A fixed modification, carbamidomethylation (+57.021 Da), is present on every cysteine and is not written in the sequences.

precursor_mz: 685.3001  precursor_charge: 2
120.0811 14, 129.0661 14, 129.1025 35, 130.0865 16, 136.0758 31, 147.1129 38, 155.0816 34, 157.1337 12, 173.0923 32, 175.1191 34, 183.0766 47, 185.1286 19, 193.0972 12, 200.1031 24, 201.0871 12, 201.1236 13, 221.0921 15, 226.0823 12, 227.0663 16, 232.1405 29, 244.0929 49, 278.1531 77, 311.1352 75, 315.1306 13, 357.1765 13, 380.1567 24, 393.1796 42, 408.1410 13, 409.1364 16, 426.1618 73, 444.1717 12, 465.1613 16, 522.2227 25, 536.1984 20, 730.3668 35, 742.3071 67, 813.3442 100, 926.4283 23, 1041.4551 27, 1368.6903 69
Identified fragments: y1 +K 147.1129; y2 +M 278.1531; y3 +D 393.1796; y4 +E 522.2227; y6 +GY 742.3071; y7 +A 813.3442; y8 +I 926.4283; y9 +D 1041.4551; b2 +EA 201.0871; b4 +QD 444.1717; y1-H2O 129.1025; y1-NH3 130.0865; b2-H2O 183.0766; b3-H2O 311.1352; b4-H2O 426.1618; a2 173.0923; int. AG 129.0661; int. IA-CO 157.1337; int. IA 185.1286; int. GY-CO 193.0972; int. AQ 200.1031; int. GY 221.0921; int. QD 244.0929; int. AQD 315.1306; int. QDI 357.1765; int. YED 408.1410; int. GYED 465.1613; imm Y 136.0758
Best candidate: EAQDIAGYEDMK 99%
Mods: none; Formula: C57H88N14O23S; Calculated mass: 1368.5867 Da; Intensity explained: 75%; Bonds covered: 9 of 11; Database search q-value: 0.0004; Protein match: Bis(5'-nucleosyl)-tetraphosphatase [asymmetrical] (LOC118265946, A0A2H1WF52); Location: 116-127; Observed mass: 1368.586 Da; Residues whose order the peaks leave open: E1-A2, G7-Y8

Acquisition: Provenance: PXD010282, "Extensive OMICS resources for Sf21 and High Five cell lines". Organisms in this study: Spodoptera frugiperda and Trichoplusia ni. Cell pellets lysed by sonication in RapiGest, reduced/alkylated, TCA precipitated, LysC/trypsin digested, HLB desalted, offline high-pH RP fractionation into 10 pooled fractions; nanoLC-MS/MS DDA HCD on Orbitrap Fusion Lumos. The sample: strain: Sf21; material: cells; extract: tryptic peptides, high pH reversed-phase prefractionated; method: MaxQuant Andromeda peak list, HCD FTMS. Protein digestion was performed with trypsin. Charge deconvolution was applied to those fragments whose charge was readable.